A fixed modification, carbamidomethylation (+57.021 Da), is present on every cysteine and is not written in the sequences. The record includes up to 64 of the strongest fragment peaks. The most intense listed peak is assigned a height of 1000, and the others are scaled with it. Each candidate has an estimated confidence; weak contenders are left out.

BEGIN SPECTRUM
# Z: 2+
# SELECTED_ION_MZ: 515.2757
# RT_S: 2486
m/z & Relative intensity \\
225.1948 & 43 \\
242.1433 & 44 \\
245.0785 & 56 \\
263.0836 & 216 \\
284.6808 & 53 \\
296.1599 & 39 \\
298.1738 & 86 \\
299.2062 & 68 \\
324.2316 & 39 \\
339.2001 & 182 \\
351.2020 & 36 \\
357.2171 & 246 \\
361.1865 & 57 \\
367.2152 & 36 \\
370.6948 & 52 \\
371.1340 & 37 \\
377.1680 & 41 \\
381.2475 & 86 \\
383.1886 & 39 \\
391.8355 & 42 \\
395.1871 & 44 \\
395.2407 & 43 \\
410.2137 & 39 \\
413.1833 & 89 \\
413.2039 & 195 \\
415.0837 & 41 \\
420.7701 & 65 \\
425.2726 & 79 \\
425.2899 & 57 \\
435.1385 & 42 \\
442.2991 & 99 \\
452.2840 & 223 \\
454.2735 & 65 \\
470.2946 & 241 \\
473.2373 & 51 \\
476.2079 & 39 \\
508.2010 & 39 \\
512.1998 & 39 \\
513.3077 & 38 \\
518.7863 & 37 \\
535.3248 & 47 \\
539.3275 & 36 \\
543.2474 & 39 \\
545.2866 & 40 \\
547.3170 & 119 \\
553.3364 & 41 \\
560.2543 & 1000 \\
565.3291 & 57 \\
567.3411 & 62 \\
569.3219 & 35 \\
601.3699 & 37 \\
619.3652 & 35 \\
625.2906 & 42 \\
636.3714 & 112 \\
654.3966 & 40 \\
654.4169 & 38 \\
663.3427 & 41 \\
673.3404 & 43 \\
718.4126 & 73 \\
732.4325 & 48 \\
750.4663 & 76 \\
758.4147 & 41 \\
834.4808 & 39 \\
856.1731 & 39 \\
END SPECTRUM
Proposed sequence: ALATLPSLDE, probability 0.70
Observed mass: 1028.537 Da
Peak annotations:
263.0836: y2
560.2543: y5
673.3404: y6
357.2171: b4
470.2946: b5
567.3411: b6
245.0785: y2-H2O
339.2001: b4-H2O
452.2840: b5-H2O
636.3714: b7-H2O
442.2991: a5
298.1738: internal LPS
413.2039: internal PSLD

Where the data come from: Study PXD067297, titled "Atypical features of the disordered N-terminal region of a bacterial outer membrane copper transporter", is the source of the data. Material from Caulobacter vibrioides NA1000 was analysed. The sample: strain: NA1000; medium: PYE. Proteins were proteolysed with trypsin. The data come from timsTOF Pro.